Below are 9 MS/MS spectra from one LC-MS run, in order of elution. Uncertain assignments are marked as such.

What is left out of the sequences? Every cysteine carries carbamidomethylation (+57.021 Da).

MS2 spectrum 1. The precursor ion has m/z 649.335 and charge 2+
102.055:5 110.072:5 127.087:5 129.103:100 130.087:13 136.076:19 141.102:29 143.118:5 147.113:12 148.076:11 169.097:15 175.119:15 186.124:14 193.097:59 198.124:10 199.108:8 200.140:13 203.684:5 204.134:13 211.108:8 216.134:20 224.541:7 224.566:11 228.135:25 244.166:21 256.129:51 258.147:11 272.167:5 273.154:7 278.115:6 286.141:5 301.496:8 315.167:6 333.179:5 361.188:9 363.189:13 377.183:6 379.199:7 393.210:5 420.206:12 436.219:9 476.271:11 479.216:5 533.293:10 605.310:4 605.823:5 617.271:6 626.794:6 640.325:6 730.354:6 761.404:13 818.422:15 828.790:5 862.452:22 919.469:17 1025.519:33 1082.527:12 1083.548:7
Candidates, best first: not identified

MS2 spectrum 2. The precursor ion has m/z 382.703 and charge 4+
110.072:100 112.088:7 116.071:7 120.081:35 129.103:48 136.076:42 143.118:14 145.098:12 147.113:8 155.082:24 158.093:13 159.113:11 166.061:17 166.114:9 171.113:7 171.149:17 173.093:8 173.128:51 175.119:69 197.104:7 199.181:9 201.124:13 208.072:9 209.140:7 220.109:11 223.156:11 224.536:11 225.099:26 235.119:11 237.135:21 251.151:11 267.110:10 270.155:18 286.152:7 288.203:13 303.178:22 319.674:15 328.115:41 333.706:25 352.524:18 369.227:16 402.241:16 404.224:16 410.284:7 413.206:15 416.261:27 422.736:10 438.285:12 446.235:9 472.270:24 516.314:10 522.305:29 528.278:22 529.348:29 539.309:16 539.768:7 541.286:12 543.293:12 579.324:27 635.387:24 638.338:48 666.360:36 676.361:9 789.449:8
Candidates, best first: unassigned

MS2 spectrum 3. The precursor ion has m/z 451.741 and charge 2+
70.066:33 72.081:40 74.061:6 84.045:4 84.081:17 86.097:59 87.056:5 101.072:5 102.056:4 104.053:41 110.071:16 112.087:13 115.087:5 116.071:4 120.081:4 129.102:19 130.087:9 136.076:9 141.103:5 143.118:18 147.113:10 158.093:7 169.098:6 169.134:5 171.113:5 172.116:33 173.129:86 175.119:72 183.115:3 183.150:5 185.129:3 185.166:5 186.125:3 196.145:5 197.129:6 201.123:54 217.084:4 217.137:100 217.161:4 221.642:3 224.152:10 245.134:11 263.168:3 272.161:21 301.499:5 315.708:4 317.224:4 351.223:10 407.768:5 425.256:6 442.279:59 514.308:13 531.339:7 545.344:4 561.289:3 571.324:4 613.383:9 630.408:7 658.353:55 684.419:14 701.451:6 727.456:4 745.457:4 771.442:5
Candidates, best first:
#1 MLSEPAVR: 70%
#2 anything else: 30%
Fragment matches: 217.14 a2, 173.13 int(LS-CO), 175.12 y1, 86.10 imm(L/I), 442.28 y4, 658.35 y6, 201.12 int(LS), 104.05 imm(M), 72.08 imm(V), 70.07 imm(P), 143.12 int(AV-CO), 112.09 imm(R-NH3), 245.13 b2, 158.09 y1-NH3, 169.10 int(PA), 425.26 y4-NH3, 141.10 int(PA-CO), 171.11 int(AV), 771.44 y7, 217.08 int(SE), 102.06 imm(E), 571.32 y5, 84.05 imm(E-H2O), 221.64 y4²⁺, 183.12 int(LS-H2O)

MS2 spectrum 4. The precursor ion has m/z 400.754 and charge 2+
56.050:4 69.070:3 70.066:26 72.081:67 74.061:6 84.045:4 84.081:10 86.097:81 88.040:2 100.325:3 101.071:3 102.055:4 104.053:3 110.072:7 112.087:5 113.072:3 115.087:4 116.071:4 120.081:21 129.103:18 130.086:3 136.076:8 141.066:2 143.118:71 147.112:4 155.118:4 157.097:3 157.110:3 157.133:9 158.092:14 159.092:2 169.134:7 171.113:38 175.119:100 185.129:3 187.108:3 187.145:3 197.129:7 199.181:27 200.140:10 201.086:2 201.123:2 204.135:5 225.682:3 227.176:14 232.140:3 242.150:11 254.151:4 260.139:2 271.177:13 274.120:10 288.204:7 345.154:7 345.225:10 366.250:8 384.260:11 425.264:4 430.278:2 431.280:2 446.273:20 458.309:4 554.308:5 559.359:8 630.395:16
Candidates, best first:
#1 AVALGTLR: 65%
#2 anything else: 35%
Fragment matches: 175.12 y1, 86.10 imm(L/I), 143.12 a2, 72.08 imm(V), 171.11 b2, 446.27 y4, 630.40 y6, 158.09 y1-NH3, 271.18 y2-NH3, 242.15 b3, 157.13 int(AL-CO), 559.36 y5, 288.20 y2, 74.06 imm(T), 112.09 imm(R-NH3), 185.13 int(AL), 157.11 y1-H2O

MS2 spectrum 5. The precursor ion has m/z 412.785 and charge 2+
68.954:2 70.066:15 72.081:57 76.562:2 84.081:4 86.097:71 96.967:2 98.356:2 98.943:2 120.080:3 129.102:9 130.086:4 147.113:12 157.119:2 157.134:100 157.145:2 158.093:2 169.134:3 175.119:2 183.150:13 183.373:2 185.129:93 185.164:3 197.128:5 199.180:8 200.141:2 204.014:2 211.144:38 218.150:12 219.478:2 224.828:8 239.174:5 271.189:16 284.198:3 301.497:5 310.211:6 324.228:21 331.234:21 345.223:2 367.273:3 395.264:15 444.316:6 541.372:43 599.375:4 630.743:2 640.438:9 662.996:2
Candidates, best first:
#1 ALVPLLAK: 90%
Fragment matches: 157.13 a2, 185.13 b2, 86.10 imm(L/I), 72.08 imm(V), 541.37 y5, 211.14 int(PL), 331.23 y3, 324.23 int(PLL), 271.19 y5²⁺, 70.07 imm(P), 395.26 int(PLLA), 183.15 int(PL-CO), 147.11 y1, 218.15 y2, 640.44 y6, 129.10 y1-H2O, 444.32 y4, 310.21 int(LVP), 197.13 int(VP), 84.08 imm(K-NH3), 130.09 y1-NH3, 284.20 b3, 169.13 int(VP-CO), 200.14 y2-H2O

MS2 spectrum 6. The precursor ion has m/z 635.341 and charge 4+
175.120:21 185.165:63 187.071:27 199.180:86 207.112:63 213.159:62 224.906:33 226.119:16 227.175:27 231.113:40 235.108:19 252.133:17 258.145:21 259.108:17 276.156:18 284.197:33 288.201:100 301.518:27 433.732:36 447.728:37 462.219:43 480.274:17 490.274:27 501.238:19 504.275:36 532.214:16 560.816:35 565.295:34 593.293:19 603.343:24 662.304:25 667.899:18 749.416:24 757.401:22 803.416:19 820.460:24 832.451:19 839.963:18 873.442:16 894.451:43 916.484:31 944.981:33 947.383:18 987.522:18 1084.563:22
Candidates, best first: no peptide assigned

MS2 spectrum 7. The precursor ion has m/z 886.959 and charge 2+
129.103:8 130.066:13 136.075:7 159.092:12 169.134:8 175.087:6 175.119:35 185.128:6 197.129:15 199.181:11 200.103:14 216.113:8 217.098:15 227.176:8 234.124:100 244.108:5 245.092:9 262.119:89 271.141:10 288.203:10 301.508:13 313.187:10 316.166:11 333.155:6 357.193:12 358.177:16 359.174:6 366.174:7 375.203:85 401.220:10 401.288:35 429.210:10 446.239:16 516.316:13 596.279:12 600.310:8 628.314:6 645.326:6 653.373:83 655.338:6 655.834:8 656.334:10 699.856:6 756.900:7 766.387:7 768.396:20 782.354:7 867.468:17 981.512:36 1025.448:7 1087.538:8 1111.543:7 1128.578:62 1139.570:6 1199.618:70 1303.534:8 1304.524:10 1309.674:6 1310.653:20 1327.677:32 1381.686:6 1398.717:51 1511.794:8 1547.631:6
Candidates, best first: unidentified

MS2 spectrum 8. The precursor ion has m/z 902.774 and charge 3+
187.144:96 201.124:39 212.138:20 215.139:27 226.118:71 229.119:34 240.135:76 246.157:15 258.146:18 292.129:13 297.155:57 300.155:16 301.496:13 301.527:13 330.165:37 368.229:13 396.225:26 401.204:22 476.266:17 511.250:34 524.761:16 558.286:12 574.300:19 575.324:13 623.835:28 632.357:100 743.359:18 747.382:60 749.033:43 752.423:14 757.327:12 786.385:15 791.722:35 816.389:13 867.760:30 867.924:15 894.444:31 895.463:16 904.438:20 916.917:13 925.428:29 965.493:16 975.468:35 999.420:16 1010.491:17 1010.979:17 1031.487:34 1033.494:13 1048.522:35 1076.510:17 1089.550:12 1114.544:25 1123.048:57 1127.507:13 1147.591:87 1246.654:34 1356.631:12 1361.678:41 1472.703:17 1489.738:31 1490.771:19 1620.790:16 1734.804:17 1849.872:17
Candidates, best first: unidentified

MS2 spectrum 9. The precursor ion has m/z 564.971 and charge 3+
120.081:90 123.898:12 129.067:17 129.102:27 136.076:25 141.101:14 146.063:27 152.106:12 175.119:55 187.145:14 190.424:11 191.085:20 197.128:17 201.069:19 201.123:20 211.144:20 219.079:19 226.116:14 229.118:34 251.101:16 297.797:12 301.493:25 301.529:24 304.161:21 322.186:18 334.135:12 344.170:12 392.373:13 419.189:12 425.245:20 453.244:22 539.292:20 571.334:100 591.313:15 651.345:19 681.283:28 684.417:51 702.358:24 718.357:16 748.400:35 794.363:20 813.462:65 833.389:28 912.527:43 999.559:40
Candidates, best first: not identified

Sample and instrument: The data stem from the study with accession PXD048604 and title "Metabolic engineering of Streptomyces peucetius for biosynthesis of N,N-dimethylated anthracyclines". The sample originates from Streptomyces peucetius subsp. caesius. Proteolytic enzyme: trypsin. Spectra were recorded on Q Exactive HF using HCD fragmentation.